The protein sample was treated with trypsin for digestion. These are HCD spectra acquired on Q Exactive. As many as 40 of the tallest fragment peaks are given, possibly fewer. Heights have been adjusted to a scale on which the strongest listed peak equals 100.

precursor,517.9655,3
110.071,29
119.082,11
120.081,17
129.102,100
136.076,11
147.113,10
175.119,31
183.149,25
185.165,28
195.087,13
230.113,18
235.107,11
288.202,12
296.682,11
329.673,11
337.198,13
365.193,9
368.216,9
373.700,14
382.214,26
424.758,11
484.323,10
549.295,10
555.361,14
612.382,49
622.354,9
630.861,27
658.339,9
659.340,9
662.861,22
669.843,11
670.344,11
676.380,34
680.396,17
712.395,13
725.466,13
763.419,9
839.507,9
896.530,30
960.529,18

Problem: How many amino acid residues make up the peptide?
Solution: 15 amino acid residues.

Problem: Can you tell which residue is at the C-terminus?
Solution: R = arginine.

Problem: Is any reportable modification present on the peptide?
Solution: Yes, namely oxidation on M12.

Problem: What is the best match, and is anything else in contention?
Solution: KVGLGHGNLGAM[+15.9949]LLR [almost certain]

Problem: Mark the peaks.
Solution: 612.382 y6-CH4SO; 676.380 y6; 175.119 y1; 896.530 y9-CH4SO; 110.071 imm(H); 630.861 y13-CH4SO++; 382.214 b8++; 662.861 y13++; 960.529 y9; 680.396 y14-CH4SO++; 555.361 y5-CH4SO; 373.700 b8-NH3++; 712.395 y14++; 725.466 y7-CH4SO; 288.202 y2; 296.682 b6++; 549.295 y10++; 484.323 y4-CH4SO; 365.193 internal-GLGH; 839.507 y8-CH4SO; 763.419 b8

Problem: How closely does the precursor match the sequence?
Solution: Calculation gives m/z 517.9644, hence an error of +2.0 ppm.

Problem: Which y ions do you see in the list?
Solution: y1, y2, y6, y9, y10, y13 and y14.